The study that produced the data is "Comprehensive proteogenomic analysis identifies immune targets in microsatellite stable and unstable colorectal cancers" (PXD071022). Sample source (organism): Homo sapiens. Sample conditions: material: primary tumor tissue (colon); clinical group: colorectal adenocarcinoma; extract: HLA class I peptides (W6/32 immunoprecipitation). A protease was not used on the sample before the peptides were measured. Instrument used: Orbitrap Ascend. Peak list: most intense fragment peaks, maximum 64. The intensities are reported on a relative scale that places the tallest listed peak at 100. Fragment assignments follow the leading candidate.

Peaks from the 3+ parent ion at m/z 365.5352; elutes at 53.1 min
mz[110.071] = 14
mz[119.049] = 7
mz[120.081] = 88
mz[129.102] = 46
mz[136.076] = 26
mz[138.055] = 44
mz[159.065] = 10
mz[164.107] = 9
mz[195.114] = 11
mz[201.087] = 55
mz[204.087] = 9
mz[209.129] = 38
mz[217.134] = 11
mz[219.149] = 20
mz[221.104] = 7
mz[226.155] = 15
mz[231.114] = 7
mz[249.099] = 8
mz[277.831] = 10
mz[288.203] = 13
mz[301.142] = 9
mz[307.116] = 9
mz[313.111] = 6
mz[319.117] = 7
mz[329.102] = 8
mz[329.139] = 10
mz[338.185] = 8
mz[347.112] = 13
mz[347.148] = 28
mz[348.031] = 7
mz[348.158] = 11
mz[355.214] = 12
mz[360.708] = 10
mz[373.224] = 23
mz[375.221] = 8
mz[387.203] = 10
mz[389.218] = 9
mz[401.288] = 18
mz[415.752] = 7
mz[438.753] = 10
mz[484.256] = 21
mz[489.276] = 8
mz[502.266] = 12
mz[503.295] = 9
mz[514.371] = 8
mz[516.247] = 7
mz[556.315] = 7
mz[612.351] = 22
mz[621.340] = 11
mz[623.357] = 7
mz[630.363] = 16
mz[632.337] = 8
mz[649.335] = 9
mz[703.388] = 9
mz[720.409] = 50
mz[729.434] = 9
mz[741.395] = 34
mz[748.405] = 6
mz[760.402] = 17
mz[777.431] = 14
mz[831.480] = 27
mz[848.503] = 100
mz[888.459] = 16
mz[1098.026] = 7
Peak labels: 226.16 is b2, 373.22 is b3, 630.36 is b5, 777.43 is b6, 389.22 is b6^2, 438.75 is b7^2, 201.09 is y2-H2O, 209.13 is b2-NH3, 355.21 is b3-H2O, 612.35 is b5-H2O, 760.40 is b6-NH3, 502.27 is PFKE internal, 649.34 is PFKEF internal, 748.41 is PFKEFV internal, 120.08 is F immonium
Sequence: KPFKEFVEA 0.98
Modifications: none; Chemical formula: C53H79N11O14; Precursor mass error: +2.7 ppm; Explained intensity: 31%; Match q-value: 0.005; Protein: Serine/threonine-protein kinase 25 (STK25, O00506); Location: 241-249; Neutral mass: 1093.584 Da; Order taken from the database: K1-P2, K4-E5, E8-A9